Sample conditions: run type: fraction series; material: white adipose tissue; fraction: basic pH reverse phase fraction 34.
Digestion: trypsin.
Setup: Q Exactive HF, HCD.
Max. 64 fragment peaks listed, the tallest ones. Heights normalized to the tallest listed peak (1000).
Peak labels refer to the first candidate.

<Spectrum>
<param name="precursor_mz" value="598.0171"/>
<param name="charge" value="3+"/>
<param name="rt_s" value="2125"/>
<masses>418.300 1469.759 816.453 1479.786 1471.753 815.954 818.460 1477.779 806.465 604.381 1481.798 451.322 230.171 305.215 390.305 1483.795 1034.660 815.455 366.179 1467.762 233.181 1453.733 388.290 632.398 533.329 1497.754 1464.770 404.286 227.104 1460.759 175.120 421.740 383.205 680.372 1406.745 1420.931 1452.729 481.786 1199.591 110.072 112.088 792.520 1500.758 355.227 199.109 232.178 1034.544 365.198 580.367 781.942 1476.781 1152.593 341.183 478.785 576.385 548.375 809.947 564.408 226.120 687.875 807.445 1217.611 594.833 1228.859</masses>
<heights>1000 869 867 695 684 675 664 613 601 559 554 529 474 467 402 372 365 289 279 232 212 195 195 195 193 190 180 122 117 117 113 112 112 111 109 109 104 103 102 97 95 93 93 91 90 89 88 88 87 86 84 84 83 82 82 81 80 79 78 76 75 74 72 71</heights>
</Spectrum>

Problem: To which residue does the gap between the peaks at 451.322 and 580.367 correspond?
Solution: A residue mass of 129.043, that of glutamate (E), matches the observed gap of 129.045.

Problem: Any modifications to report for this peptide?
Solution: Yes. Mods: a TMTpro tag on the N-terminus and a TMTpro tag on K9.

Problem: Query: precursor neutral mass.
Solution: Mass (neutral) 1791.029 Da, computed as (m/z − 1.00728) × 3.

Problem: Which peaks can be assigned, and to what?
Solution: 451.32 is y1, 580.37 is y2, 806.47 is y4, 481.79 is y5++, 594.83 is y7++, 687.88 is y8++, 418.30 is b1, 604.38 is b2, 390.31 is a1, 576.39 is a2, 365.20 is internal PER-H2O, 383.21 is internal PER, 112.09 is R-NH3 immonium, 305.22 is whole tag

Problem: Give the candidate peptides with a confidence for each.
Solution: (tmtpro)-LWPERPEEK(tmtpro)
Chance of being right: 99%
Other contenders: none in contention

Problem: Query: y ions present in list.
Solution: y1, y2, y4, y5, y7 and y8.

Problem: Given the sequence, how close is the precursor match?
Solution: Compared with the calculated m/z (598.0131), the error amounts to +6.6 ppm.

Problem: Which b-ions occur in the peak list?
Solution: b1 and b2.